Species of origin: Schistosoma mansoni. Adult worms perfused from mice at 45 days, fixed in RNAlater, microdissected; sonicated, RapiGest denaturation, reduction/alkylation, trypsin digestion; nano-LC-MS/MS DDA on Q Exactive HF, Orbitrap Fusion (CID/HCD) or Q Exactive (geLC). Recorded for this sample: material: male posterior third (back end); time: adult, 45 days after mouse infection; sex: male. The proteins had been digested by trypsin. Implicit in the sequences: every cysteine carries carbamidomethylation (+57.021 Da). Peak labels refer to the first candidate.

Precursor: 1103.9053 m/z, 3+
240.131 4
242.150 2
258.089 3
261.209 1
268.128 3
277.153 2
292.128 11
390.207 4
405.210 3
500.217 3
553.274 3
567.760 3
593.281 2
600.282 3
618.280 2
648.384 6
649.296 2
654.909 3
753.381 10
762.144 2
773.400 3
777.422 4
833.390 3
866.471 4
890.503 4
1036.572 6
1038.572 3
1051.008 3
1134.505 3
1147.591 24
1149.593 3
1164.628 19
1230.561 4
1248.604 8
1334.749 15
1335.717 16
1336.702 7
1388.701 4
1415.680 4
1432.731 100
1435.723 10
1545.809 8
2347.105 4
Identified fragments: y5 (648.384), y6 +E (777.422), y7 +L (890.503), y9 +PC (1147.591), y12 +PST (1432.731), y13 +L (1545.809), y13++ (773.400), b10 (1134.505), y12-NH3 (1415.680), b3-H2O (240.131), b11-NH3 (1230.561), LQ internal (242.150), PC internal (258.089), YL internal (277.153), YQ internal (292.128), LYQ internal (405.210), PCLE internal (500.217)
Putative IDs:
  GSLQQDDLNYLYQLLLPSTPCLEVFINR [0.90]
Calculated mass: 3308.6751 Da
Error: +5.7 ppm
Share of listed intensity explained: 57%
Bond coverage: 7 of 27
From protein: SPARC_Ca_bdg domain-containing protein (A0A3Q0KSU7)
Location: 203-230
Order taken from the database: G1-Y10, L11-L15, P17-T19, P20-C21, V24-R28